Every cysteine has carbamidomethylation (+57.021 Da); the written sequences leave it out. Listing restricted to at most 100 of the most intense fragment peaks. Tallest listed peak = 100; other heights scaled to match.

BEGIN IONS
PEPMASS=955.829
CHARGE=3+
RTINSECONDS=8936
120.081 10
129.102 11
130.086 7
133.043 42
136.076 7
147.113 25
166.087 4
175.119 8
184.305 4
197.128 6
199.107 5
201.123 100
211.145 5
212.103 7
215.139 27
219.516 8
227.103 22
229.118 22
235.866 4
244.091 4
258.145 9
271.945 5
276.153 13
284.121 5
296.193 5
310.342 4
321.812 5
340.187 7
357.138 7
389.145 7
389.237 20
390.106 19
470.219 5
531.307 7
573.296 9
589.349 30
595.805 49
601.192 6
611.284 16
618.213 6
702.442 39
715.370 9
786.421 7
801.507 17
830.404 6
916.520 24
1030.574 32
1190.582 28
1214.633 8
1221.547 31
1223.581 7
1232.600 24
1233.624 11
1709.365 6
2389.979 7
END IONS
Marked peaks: y10^2 (595.805) | Imm-C(cam) (133.043) | y6 (702.442) | y9 (1030.574) | y5 (589.349) | y10 (1190.582) | y1 (147.113) | y8 (916.520) | y3 (389.237) | int CND (390.106) | y7 (801.507) | y2 (276.153) | y1-H2O (129.102) | y2-H2O (258.145) | b11-H2O^2 (715.370) | int DIC (389.145) | y1-NH3 (130.086) | Imm-Y (136.076)
Sequence: EYREKIETELRDICNDVLSLLEK 90%
Modifications: only the fixed ones
Explained intensity: 47%
Bond coverage: 9 of 22
From protein: 14-3-3 protein zeta/delta (YWHAZ, P63104)
Protein positions: 81-103
Species: Homo sapiens

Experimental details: Sample: Homo sapiens. Experimental condition: strain: primary erythroid progenitor (CFU-E) cells; material: whole cell lysate; clinical group: healthy donor; treatment: unstimulated, growth factor deprived; method: label-free LC-MS/MS, Q Exactive. The enzyme used for digestion was trypsin. Fragmentation was done with HCD.